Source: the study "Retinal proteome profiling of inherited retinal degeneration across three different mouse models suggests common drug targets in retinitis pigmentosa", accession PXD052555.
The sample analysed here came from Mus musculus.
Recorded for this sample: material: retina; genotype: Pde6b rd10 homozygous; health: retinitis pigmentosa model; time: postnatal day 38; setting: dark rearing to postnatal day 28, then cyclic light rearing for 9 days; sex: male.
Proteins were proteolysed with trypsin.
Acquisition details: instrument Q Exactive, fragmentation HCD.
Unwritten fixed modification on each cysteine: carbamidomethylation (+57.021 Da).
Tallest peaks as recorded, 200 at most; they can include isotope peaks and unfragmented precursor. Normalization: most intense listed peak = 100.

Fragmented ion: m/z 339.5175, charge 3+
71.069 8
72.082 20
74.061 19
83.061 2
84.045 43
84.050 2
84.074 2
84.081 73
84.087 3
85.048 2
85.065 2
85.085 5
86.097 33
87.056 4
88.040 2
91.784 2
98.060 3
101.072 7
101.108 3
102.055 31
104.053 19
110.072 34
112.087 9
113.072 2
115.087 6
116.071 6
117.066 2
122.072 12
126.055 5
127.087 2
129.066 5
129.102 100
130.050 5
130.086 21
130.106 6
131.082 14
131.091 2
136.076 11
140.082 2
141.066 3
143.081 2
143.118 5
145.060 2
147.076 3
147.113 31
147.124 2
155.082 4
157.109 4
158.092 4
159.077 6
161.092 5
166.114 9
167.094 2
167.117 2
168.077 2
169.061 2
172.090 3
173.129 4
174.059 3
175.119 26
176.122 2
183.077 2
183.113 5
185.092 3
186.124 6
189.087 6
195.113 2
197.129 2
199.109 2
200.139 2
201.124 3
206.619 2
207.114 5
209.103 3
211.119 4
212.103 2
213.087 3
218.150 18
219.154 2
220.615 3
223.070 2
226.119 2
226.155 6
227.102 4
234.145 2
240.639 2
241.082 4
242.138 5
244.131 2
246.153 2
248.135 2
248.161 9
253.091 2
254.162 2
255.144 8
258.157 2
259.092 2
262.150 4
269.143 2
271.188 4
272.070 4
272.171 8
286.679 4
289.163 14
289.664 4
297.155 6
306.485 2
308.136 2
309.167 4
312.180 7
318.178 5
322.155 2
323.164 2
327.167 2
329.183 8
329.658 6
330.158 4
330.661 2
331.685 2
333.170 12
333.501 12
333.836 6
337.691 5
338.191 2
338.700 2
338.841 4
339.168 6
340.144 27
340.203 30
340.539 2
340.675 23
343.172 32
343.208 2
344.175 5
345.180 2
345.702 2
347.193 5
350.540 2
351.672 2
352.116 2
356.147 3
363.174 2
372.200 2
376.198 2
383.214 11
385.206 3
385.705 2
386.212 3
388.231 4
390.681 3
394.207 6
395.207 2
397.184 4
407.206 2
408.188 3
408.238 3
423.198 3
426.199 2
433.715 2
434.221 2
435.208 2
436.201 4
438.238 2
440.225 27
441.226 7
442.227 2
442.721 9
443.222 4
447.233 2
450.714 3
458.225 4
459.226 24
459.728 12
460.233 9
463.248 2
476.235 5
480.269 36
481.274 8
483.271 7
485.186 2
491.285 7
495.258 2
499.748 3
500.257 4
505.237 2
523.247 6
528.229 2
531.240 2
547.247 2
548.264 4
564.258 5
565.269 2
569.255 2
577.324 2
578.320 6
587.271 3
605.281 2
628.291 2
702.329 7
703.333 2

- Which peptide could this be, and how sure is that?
  ARDPPPAHR (99%)

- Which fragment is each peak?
  imm D at 88.040 | imm H at 110.072 | imm R-NH3 at 112.087 | y1-H2O at 157.109 | y1-NH3 at 158.092 | b3++ at 172.090 | y1 at 175.119 | y1 iso1 at 176.122 | b2-NH3 at 211.119 | b4-NH3++ at 212.103 | b4++ at 220.615 | y4++ at 240.639 | b5++ at 269.143 | y5++ at 289.163 | y5++ iso1 at 289.664 | y2 at 312.180 | y6++ at 337.691 | y6++ iso1 at 338.191 | b3 at 343.172 | b3 iso1 at 344.175 | b3 iso2 at 345.180 | y3 at 383.214 | b4-NH3 at 423.198 | b4 at 440.225 | b4 iso1 at 441.226 | b4 iso2 at 442.227 | y4-NH3 at 463.248 | y4 at 480.269 | y4 iso1 at 481.274 | y5 at 577.324

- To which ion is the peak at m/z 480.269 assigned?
  m/z 480.269: y4, the last 4 residues (PAHR), charge 1+.

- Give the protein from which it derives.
  Mitochondrial carrier homolog 1 (Mtch1, Q791T5), residues 40 to 48.

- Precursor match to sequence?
  Calculated m/z 339.5177 implies an error of -0.5 ppm.